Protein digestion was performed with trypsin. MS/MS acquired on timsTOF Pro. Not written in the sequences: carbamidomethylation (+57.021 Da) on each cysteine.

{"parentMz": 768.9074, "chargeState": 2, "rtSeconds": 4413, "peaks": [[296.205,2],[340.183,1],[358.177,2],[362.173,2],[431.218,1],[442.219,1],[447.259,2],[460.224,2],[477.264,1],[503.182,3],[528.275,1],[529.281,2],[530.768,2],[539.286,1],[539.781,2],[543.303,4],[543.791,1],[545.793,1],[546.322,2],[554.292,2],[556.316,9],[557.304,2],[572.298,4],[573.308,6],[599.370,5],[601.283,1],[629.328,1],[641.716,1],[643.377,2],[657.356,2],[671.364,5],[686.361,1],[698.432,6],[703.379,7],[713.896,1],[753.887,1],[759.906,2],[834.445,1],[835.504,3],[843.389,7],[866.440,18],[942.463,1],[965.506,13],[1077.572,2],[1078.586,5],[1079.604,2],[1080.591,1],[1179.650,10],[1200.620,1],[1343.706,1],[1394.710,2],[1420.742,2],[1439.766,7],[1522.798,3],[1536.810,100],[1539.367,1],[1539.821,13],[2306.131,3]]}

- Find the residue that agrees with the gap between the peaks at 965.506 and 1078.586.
  The interval measures 113.080 and matches leucine or isoleucine (L/I), residue mass 113.084.

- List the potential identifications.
  PPYTIVYFPVQGR [99%]

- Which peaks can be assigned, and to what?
  358.177: b3, 477.264: int(YTIV), 539.286: y5-17, 554.292: b5-18, 556.316: y5, 572.298: b5, 643.377: a6, 671.364: b6, 686.361: y6-17, 703.379: y6, 759.906: precursor-18^2+, 834.445: b7, 866.440: y7, 965.506: y8, 1078.586: y9, 1179.650: y10, 1439.766: y12, 1536.810: precursor

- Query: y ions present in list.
  y5, y6, y7, y8, y9, y10 and y12.

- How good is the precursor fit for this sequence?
  Calculated m/z 768.9141 implies an error of -8.7 ppm.

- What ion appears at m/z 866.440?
  Ion y7 is the peak at m/z 866.440: the last 7 residues (YFPVQGR), charge 1+.

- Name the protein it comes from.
  Glutathione S-transferase P (GSTP1, P28801), residues 2 to 14 (other genes whose proteins hold it: 2).